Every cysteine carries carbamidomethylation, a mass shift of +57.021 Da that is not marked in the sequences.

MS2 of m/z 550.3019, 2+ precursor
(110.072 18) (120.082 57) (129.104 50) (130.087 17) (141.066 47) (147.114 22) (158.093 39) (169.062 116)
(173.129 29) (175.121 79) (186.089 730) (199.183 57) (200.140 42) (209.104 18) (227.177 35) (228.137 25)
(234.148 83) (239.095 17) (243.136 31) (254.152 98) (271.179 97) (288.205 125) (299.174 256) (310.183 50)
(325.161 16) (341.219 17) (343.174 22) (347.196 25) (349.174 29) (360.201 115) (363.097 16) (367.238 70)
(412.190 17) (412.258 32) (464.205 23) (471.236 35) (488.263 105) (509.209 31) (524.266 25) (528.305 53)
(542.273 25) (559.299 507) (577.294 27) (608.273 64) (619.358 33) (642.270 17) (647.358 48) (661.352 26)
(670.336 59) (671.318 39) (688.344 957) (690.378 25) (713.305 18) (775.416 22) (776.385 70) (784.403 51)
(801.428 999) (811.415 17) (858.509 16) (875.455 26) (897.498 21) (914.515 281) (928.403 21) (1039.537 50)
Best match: ANILEAQGQR - 0.99
Mods: none
Elemental formula: C45H78N16O16
Calculated mass: 1098.5782 Da
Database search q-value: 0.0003
Observed mass: 1098.589 Da
Order not fixed by the main ion series: A1-N2, G8-Q9
Matched peaks: a(2) = 158.093; b(2)-NH3 = 169.062; y(1) = 175.121; b(2) = 186.089; int IL-CO = 199.183; int NI-CO = 200.140; int IL = 227.177; int NI = 228.137; int LE = 243.136; a(3) = 271.179; b(3) = 299.174; int NIL = 341.219; y(3)-NH3 = 343.174; y(3) = 360.201; b(4) = 412.258; y(4)-NH3 = 471.236; y(4) = 488.263; y(5)-NH3 = 542.273; y(5) = 559.299; y(6)-H2O = 670.336; y(6)-NH3 = 671.318; y(6) = 688.344; y(7)-NH3 = 784.403; y(7) = 801.428; y(8) = 914.515

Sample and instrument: Peptides were produced with trypsin as the protease. Setup: Orbitrap Fusion Lumos, HCD.